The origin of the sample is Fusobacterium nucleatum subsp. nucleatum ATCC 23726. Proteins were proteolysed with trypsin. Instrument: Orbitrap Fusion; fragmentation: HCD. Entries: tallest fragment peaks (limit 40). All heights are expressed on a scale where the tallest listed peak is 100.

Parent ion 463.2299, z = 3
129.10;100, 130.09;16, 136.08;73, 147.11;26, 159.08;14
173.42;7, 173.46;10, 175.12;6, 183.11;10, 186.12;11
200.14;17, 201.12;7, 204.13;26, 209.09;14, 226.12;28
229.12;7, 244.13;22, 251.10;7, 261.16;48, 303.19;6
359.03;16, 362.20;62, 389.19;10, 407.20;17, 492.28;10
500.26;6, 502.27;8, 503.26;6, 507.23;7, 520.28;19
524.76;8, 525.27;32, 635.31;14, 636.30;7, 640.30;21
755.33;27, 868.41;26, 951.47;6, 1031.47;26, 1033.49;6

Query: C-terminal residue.
It is lysine (K).

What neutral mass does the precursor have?
1386.668 Da = 3 × (m/z − 1.00728).

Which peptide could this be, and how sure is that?
LDKYLDDYTGGK (prob. 99%)

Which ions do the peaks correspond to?
y1-H2O at 129.10; imm(Y) at 136.08; y4 at 362.20; y3 at 261.16; y5 at 525.27; y7 at 755.33; y8 at 868.41; y9 at 1031.47; y1 at 147.11; y2 at 204.13; y3-NH3 at 244.13; y6 at 640.30; b4 at 520.28; int(DKY) at 407.20; y1-NH3 at 130.09; int(TG) at 159.08; y2-H2O at 186.12; a4 at 492.28; b4-H2O at 502.27; y9-H2O++ at 507.23; b2 at 229.12; a2 at 201.12; b4-NH3 at 503.26

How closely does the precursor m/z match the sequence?
The calculated value is m/z 463.2295, and the resulting error is +0.8 ppm.

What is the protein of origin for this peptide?
Serine/threonine protein kinase (HMPREF0397_2114, D5RFX9), residues 214 to 225.

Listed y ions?
y1, y2, y3, y4, y5, y6, y7, y8 and y9.

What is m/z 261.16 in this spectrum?
m/z 261.16 is labelled y3, which refers to the last 3 residues (GGK), charge 1+.